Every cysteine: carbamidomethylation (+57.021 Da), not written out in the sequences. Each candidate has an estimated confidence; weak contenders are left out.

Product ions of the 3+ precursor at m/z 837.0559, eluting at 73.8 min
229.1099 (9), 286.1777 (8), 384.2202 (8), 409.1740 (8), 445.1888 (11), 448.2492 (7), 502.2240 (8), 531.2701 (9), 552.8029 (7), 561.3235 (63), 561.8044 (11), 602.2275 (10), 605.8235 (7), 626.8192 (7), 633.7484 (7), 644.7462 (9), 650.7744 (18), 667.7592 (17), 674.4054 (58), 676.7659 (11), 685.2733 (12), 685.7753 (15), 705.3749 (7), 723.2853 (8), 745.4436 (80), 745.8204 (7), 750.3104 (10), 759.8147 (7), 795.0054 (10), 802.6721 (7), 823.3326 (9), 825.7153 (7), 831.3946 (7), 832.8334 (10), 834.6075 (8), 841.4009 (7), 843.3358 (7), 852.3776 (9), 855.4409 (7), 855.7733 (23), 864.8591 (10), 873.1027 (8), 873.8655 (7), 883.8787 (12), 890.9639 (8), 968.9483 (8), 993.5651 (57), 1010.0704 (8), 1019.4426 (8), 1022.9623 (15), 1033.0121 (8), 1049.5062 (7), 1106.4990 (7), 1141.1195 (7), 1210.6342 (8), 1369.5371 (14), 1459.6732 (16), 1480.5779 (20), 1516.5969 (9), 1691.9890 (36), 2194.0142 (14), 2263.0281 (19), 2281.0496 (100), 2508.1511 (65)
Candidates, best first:
* EVSEERPDENDSEFTAILDSVK (prob. 0.90)
Modified residues: none
Formula: C105H165N27O44
Precursor error: -1.8 ppm
Share of listed intensity explained: 53%
Bonds covered: 9 of 21
Protein: Lon protease (lon, A5FG89)
Location: 149-170
Taxon: Flavobacterium johnsoniae
Order not shown by the fragments: E1-V2, E5-D11, F14-T15, L18-K22
Fragment annotation:
ion	m/z
int. TAI	286.1777
b4	445.1888
int. SEER	502.2240
y10-H2O(2+)	552.8029
y5	561.3235
y10(2+)	561.8044
b11(2+)	650.7744
y6	674.4054
b12-H2O(2+)	685.2733
b12-NH3(2+)	685.7753
y7	745.4436
b14-H2O(2+)	823.3326
precursor-NH3(3+)	831.3946
b15-H2O(2+)	873.8655
y9	993.5651
b18-NH3(2+)	1022.9623
b12-H2O	1369.5371
b13	1516.5969
y19	2194.0142
y20-H2O	2263.0281
y20	2281.0496

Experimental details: Taxon: Flavobacterium johnsoniae. The sample: medium: CYE medium. Cleaved with trypsin. Source instrument: timsTOF Pro.